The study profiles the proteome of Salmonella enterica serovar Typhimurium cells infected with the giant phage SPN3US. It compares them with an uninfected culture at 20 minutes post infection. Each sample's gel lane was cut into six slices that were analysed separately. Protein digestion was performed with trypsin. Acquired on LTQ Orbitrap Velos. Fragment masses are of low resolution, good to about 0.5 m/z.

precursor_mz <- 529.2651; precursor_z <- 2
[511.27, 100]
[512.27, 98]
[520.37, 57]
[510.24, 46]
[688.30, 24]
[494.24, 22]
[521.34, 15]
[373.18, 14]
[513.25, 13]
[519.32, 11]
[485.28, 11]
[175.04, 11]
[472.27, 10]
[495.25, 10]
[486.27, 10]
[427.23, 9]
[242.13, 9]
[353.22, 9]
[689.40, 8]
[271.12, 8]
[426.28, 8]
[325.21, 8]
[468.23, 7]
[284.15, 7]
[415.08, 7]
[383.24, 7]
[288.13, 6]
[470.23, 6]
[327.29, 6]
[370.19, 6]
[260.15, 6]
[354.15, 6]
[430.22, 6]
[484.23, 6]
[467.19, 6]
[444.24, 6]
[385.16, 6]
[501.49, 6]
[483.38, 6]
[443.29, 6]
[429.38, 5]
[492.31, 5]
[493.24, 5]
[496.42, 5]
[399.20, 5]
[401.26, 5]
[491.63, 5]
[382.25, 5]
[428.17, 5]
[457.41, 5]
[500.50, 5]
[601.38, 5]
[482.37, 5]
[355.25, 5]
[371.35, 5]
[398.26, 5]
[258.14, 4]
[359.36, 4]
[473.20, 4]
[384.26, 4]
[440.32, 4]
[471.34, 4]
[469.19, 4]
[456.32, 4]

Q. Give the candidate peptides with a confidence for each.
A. QAAVSEPAER
Est. probability: 95%
Close rivals: none

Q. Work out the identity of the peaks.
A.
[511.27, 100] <unassigned>
[512.27, 98] <unassigned>
[520.37, 57] <prec-H2O^2>
[510.24, 46] <unassigned>
[688.30, 24] <y6>
[494.24, 22] <unassigned>
[521.34, 15] <unassigned>
[373.18, 14] <unassigned>
[513.25, 13] <unassigned>
[519.32, 11] <unassigned>
[485.28, 11] <unassigned>
[175.04, 11] <y1>
[472.27, 10] <y4>
[495.25, 10] <unassigned>
[486.27, 10] <unassigned>
[427.23, 9] <unassigned>
[242.13, 9] <unassigned>
[353.22, 9] <b4-NH3>
[689.40, 8] <y6+i>
[271.12, 8] <b3>
[426.28, 8] <unassigned>
[325.21, 8] <unassigned>
[468.23, 7] <unassigned>
[284.15, 7] <unassigned>
[415.08, 7] <unassigned>
[383.24, 7] <unassigned>
[288.13, 6] <unassigned>
[470.23, 6] <unassigned>
[327.29, 6] <unassigned>
[370.19, 6] <b4>
[260.15, 6] <unassigned>
[354.15, 6] <unassigned>
[430.22, 6] <unassigned>
[484.23, 6] <unassigned>
[467.19, 6] <unassigned>
[444.24, 6] <unassigned>
[385.16, 6] <unassigned>
[501.49, 6] <unassigned>
[483.38, 6] <unassigned>
[443.29, 6] <unassigned>
[429.38, 5] <unassigned>
[492.31, 5] <unassigned>
[493.24, 5] <unassigned>
[496.42, 5] <unassigned>
[399.20, 5] <unassigned>
[401.26, 5] <unassigned>
[491.63, 5] <unassigned>
[382.25, 5] <unassigned>
[428.17, 5] <unassigned>
[457.41, 5] <unassigned>
[500.50, 5] <unassigned>
[601.38, 5] <unassigned>
[482.37, 5] <unassigned>
[355.25, 5] <unassigned>
[371.35, 5] <unassigned>
[398.26, 5] <unassigned>
[258.14, 4] <unassigned>
[359.36, 4] <unassigned>
[473.20, 4] <y4+i>
[384.26, 4] <unassigned>
[440.32, 4] <unassigned>
[471.34, 4] <unassigned>
[469.19, 4] <unassigned>
[456.32, 4] <unassigned>